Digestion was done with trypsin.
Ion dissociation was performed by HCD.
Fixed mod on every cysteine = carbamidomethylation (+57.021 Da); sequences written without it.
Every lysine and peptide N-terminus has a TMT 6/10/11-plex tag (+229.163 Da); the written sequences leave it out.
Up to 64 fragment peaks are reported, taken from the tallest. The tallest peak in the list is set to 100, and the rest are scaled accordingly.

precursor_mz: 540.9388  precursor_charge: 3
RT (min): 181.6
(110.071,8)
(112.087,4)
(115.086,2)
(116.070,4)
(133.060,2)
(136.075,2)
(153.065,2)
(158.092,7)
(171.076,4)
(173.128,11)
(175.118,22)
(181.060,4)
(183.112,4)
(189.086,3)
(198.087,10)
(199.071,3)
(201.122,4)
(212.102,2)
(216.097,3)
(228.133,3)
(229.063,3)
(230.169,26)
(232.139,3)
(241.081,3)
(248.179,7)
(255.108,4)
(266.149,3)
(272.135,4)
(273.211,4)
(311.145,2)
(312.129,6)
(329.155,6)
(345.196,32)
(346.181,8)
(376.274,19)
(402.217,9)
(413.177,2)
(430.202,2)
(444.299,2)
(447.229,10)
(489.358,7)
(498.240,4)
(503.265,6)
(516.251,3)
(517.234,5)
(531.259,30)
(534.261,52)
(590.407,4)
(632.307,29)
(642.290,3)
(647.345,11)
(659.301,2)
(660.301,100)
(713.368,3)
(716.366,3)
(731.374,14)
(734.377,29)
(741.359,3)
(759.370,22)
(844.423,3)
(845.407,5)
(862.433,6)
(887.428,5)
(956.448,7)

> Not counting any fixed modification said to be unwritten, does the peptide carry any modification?
No modification to report.

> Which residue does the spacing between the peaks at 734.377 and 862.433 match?
With a residue mass of 128.059, glutamine (Q) matches the gap of 128.056.

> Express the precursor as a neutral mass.
By the relation M = (m/z − 1.00728) × 3, M is 1619.795 Da.

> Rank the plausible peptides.
DGEEVQSISTGNR
Reliability: 99%
Runners-up: n/a

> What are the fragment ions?
660.301 (b4) | 534.261 (y5) | 345.196 (b1) | 531.259 (b3) | 734.377 (y7) | 632.307 (a4) | 230.169 (tag ion) | 175.118 (y1) | 759.370 (b5) | 731.374 (a5) | 647.345 (y6) | 173.128 (int(SI-CO)) | 198.087 (int(QS-H2O)) | 447.229 (y4) | 402.217 (b2) | 346.181 (y3) | 956.448 (b7-H2O) | 158.092 (y1-NH3) | 862.433 (y8) | 503.265 (a3) | 329.155 (y3-NH3) | 845.407 (y8-NH3) | 887.428 (b6) | 517.234 (y5-NH3) | 272.135 (y2-NH3) | 183.112 (int(SI-H2O)) | 112.087 (R-NH3 immonium) | 201.122 (int(SI)) | 171.076 (int(ST-H2O)) | 228.133 (int(VQ)) | 189.086 (int(ST)) | 844.423 (y8-H2O) | 516.251 (y5-H2O) | 642.290 (b4-H2O) | 716.366 (y7-H2O) | 216.097 (int(QS)) | 741.359 (b5-H2O) | 430.202 (y4-NH3)

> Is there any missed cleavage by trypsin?
Count: 0.